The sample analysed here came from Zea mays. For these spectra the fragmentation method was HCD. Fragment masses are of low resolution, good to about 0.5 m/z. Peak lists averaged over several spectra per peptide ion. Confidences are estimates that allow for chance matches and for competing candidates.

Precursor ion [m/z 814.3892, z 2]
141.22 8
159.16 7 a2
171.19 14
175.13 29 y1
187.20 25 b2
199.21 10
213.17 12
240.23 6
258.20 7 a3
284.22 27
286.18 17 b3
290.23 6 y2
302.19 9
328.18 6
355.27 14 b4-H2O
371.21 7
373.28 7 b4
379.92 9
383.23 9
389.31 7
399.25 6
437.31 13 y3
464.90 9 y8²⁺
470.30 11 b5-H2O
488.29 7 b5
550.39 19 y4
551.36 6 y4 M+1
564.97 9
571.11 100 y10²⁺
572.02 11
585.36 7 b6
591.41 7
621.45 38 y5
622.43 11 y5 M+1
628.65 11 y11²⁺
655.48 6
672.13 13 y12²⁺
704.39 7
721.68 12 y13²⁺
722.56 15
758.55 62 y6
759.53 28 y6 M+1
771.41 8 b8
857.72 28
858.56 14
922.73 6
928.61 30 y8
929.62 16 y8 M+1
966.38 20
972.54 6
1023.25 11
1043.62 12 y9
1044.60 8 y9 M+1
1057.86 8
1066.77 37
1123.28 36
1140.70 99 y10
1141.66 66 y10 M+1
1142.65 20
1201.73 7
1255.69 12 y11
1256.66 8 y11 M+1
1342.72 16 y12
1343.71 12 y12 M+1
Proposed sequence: ADVSDPDAVHALFDR (prob. 99%)
Modifications: none | Monoisotopic mass: 1626.7638 Da | Matched intensity: 66% | Order not fixed by the main ion series: A1-D2